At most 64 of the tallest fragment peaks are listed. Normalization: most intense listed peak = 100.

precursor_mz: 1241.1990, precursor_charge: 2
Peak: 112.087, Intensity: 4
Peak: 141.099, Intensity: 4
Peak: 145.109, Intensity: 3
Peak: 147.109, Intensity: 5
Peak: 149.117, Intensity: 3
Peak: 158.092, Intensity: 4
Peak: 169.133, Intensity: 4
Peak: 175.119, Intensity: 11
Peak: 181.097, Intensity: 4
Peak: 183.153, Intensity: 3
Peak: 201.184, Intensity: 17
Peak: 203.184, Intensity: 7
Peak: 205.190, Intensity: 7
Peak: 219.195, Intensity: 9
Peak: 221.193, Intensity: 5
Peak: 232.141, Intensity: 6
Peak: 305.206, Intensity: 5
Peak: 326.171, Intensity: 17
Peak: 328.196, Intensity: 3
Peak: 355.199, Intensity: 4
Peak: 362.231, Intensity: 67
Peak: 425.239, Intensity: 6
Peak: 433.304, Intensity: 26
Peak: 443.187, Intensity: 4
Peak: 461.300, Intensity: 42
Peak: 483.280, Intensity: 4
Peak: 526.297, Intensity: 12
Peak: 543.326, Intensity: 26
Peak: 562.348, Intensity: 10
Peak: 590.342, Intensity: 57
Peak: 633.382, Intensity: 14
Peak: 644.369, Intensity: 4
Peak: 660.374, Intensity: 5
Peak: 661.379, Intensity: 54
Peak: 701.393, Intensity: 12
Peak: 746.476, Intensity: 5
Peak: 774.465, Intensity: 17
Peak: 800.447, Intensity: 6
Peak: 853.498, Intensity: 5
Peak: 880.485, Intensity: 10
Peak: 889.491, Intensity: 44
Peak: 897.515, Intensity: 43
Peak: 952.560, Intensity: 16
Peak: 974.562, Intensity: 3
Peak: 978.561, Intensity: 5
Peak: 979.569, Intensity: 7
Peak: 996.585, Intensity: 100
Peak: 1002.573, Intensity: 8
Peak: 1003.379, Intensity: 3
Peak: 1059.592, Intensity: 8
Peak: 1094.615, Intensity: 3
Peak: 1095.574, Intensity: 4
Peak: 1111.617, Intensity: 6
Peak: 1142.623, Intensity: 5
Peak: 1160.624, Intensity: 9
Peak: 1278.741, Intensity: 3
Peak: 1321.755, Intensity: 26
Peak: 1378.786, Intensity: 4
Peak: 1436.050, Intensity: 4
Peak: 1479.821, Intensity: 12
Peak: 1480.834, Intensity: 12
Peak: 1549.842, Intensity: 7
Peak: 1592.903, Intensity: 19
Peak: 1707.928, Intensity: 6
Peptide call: [+304.2054]-GVEAIDLGTPIN[+0.9840]VPVGTPTLGR
Posterior probability: 99%
Mods: an iTRAQ 8-plex tag on the N-terminus and deamidation on N12
Molecular formula: C103[13C]7H185N28[15N]O35
Monoisotopic mass: 2480.3793 Da
Precursor mass error: +1.7 ppm
Explained intensity: 83%
Backbone bonds with an ion: 18 of 21
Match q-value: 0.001
Protein match: ATP synthase subunit beta, chloroplastic (atpB, A0T0D2)
Taxon: Phaeodactylum tricornutum
Residues whose order the peaks leave open: P10-I11, P18-L20
Assignments:
y(10): 996.585
b(1): 362.231
b(3): 590.342
b(4): 661.379
b(6): 889.491
y(9): 897.515
b(2): 461.300
y(13): 1321.755
a(2): 433.304
y(5): 543.326
y(16): 1592.903
b(5): 774.465
int. PIN[+0.9840]: 326.171
a(4): 633.382
y(5)-NH3: 526.297
y(15) isotope: 1480.834
y(7): 701.393
y(15): 1479.821
y(1): 175.119
y(9)-NH3: 880.485
a(3): 562.348
b(9): 1160.624
b(7): 1002.573
b(8): 1059.592
y(10)-NH3: 979.569
int. PIN[+0.9840]V: 425.239
y(17): 1707.928
y(11): 1111.617
y(2): 232.141
y(8): 800.447
b(9)-H2O: 1142.623
y(10)-H2O: 978.561
y(1)-NH3: 158.092
y(6): 644.369
int. PVGT: 355.199
imm R-NH3: 112.087
y(3)-NH3: 328.196

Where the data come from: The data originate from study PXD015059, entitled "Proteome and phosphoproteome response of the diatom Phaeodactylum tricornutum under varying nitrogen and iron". Origin (species): Phaeodactylum tricornutum. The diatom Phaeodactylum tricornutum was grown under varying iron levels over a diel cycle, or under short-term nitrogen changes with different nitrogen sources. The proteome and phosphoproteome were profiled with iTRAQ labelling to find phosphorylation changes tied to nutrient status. Recorded for this sample: material: cells. The proteins had been digested by trypsin. Spectra from LTQ Orbitrap Velos.